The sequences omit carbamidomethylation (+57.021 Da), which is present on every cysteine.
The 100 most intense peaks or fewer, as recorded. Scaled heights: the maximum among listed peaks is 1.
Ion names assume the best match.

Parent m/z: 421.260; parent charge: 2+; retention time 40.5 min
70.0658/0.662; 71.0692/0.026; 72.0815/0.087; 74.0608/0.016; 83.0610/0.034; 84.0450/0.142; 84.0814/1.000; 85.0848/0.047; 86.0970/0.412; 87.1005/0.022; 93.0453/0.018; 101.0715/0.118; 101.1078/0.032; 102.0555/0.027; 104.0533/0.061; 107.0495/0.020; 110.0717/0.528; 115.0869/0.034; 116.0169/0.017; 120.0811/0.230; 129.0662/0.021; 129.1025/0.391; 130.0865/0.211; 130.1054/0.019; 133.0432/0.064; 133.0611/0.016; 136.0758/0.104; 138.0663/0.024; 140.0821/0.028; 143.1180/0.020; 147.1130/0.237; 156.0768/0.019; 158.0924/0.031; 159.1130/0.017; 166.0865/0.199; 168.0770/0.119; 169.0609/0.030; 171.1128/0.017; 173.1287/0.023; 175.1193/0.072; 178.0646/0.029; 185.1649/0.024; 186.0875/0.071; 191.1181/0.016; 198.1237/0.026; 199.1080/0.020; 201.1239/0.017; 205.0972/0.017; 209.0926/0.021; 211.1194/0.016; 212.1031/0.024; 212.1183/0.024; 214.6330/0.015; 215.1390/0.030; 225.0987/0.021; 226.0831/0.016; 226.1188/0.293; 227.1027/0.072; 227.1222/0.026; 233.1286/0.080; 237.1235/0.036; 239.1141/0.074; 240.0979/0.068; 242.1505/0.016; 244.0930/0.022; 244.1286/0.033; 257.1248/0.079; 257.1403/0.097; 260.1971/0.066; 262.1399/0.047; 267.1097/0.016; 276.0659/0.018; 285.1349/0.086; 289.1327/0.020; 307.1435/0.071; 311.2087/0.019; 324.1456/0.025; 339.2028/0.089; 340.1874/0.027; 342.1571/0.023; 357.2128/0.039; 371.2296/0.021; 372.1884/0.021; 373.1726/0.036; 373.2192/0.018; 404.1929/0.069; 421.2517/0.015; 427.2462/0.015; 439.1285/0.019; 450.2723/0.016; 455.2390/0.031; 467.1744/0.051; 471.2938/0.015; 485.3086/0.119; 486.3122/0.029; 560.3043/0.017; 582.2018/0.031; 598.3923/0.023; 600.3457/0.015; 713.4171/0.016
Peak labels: 84.0814 (immonium K-17) | 70.0658 (immonium P) | 86.0970 (immonium L/I) | 129.1025 (y(1)-18) | 226.1188 (b(2)-18) | 147.1130 (y(1)) | 130.0865 (y(1)-17) | 84.0450 (immonium Q-17) | 485.3086 (y(4)) | 101.0715 (immonium Q) | 339.2028 (b(3)-18) | 227.1027 (b(2)-17) | 260.1971 (y(2)) | 85.0848 (immonium K-17 M+1) | 357.2128 (b(3)) | 244.1286 (b(2)) | 101.1078 (a(1)) | 486.3122 (y(4) M+1) | 340.1874 (b(3)-17) | 227.1222 (b(2)-18 M+1) | 71.0692 (immonium P M+1) | 598.3923 (y(5)) | 87.1005 (immonium L/I M+1) | 371.2296 (y(3)-17) | 130.1054 (y(1)-18 M+1) | 713.4171 (y(6))
Possible sequences:
  KDLPQIK (95%)
Elemental formula: C38H68N10O11
Calculated mass: 840.5069 Da
Matched intensity: 55%
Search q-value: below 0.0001
Protein's organism: Staphylococcus aureus
Neutral mass: 840.505 Da

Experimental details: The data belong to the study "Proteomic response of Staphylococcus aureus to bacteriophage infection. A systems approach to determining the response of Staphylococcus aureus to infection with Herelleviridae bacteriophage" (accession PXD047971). The sample originates from Staphylococcus aureus. Cells were lysed with lysostaphin and deoxycholate, reduced with TCEP, alkylated with chloroacetamide, precipitated with chloroform-methanol, digested with trypsin and desalted on C18. Analysis was by nanoLC reversed-phase C18 on a Q Exactive HF-X with nano-ESI. Recorded for this sample: strain: SA191REV (sequence type 239); material: cells; medium: LB. Digestion was done with trypsin.